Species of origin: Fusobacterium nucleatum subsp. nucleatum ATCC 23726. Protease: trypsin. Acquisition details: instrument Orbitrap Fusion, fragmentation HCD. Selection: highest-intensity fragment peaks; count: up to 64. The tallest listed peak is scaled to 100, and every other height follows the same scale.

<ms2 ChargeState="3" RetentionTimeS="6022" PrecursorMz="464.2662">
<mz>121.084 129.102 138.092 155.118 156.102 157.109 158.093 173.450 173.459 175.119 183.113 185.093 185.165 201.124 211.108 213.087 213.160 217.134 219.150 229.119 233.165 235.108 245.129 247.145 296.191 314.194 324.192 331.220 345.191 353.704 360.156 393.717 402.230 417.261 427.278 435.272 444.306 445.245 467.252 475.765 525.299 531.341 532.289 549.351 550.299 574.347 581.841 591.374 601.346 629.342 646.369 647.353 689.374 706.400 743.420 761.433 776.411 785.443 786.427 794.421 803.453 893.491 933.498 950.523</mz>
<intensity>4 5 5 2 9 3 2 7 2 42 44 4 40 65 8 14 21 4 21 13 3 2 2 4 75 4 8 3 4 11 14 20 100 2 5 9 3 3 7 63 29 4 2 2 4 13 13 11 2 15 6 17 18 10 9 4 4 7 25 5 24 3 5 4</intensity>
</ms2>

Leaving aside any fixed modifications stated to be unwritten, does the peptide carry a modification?
No.

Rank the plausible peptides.
EVIVFPDFIRR, probability 99%

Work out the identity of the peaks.
175.12 [y1] | 331.22 [y2] | 444.31 [y3] | 591.37 [y4] | 296.19 [y4^2] | 706.40 [y5] | 353.70 [y5^2] | 803.45 [y6] | 402.23 [y6^2] | 950.52 [y7] | 475.77 [y7^2] | 525.30 [y8^2] | 581.84 [y9^2] | 229.12 [b2] | 157.11 [y1-H2O] | 158.09 [y1-NH3] | 314.19 [y2-NH3] | 427.28 [y3-NH3] | 574.35 [y4-NH3] | 689.37 [y5-NH3] | 345.19 [y5-NH3^2] | 785.44 [y6-H2O] | 786.43 [y6-NH3] | 393.72 [y6-NH3^2] | 933.50 [y7-NH3] | 467.25 [y7-NH3^2] | 211.11 [b2-H2O] | 324.19 [b3-H2O] | 201.12 [a2] | 185.09 [PD-CO internal] | 185.17 [VI-CO internal] | 213.09 [PD internal] | 213.16 [VI internal] | 217.13 [FP-CO internal] | 219.15 [VF-CO internal] | 245.13 [FP internal] | 247.15 [VF internal] | 360.16 [FPD internal] | 417.26 [FIR internal] | 532.29 [DFIR internal] | 629.34 [PDFIR internal]